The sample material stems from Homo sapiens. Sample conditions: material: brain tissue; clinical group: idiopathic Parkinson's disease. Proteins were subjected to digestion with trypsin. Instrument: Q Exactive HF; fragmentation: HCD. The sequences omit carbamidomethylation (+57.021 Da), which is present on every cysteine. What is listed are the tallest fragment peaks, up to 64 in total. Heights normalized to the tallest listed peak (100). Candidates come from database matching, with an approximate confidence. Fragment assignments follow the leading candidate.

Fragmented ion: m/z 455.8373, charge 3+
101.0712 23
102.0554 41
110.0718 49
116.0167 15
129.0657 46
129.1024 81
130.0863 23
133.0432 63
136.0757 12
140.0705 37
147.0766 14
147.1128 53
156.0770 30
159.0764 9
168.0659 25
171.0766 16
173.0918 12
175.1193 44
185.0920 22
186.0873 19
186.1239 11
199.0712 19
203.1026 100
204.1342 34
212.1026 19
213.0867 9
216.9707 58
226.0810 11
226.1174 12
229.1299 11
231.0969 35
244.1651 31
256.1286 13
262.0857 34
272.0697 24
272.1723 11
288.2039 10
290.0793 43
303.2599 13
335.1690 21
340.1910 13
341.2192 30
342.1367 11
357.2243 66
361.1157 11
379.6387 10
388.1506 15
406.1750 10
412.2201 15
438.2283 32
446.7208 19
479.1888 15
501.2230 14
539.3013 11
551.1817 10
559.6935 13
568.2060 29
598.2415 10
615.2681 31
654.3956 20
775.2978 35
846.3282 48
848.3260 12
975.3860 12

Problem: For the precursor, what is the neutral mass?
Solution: Taking the proton mass 1.00728 off the m/z and then multiplying by 3 gives 1364.490 Da.

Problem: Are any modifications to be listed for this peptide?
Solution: None to report.

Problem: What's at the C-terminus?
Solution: Lysine (K)

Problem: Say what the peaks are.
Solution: 203.1026 = a2, 129.1024 = y1-H2O, 133.0432 = Imm-C(cam), 147.1128 = y1, 110.0718 = Imm-H, 846.3282 = y7, 102.0554 = Imm-E, 231.0969 = b2, 775.2978 = y6, 204.1342 = y2, 615.2681 = y5, 568.2060 = y9^2, 130.0863 = y1-NH3, 479.1888 = y8-H2O^2, 388.1506 = y6^2, 501.2230 = y4, 559.6935 = y9-NH3^2, 975.3860 = y8, 186.1239 = y2-H2O, 361.1157 = internal CEA, 379.6387 = y6-NH3^2, 598.2415 = y5-NH3, 213.0867 = b2-H2O

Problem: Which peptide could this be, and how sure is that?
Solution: TECEACNCHGK
How sure: very strong

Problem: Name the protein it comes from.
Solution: Laminin subunit alpha-2 (LAMA2, P24043), residues 339 to 349.

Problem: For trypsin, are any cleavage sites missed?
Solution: No.